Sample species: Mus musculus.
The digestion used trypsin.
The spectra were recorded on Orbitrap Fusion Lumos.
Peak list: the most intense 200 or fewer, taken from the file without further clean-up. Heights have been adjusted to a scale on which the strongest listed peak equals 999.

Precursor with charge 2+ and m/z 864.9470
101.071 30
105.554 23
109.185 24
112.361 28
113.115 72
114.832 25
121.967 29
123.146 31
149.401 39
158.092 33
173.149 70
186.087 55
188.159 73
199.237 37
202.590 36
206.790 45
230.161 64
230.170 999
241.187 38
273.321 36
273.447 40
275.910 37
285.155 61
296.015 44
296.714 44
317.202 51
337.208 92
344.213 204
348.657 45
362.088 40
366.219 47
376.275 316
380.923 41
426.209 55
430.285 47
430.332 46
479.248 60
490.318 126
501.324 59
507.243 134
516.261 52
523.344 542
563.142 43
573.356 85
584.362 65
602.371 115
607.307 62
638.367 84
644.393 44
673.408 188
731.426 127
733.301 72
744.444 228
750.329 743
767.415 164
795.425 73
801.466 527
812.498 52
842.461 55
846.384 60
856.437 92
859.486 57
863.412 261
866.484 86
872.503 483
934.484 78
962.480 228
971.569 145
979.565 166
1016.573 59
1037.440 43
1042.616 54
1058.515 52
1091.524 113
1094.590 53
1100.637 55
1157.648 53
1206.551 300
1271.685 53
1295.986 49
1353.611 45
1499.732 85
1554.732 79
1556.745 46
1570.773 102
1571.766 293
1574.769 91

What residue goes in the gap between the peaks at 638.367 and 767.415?
The residue mass of glutamate (E) is 129.043, which matches the gap of 129.048.

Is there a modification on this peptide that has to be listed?
Modified: yes (a TMT 6/10/11-plex tag on the N-terminus, dioxidation on M2 and a TMT 6/10/11-plex tag on K10).

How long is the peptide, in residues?
A total of 10 residues.

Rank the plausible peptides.
  (tmt)-NM(diox)QDLVEDFK(tmt) 0.90

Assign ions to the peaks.
101.071 is Q immonium, 230.170 is tag ion, 344.213 is b1, 376.275 is y1, 479.248 is a2, 507.243 is b2, 523.344 is y2, 607.307 is a3, 638.367 is y3, 733.301 is b4-NH3, 750.329 is b4, 767.415 is y4, 846.384 is b5-NH3, 856.437 is prec-NH3++, 934.484 is a6, 962.480 is b6, 979.565 is y6, 1091.524 is b7, 1094.590 is y7, 1206.551 is b8, 1353.611 is b9

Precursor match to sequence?
The m/z calculates to 864.9476, so the error is -0.7 ppm.

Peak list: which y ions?
y1, y2, y3, y4, y6 and y7.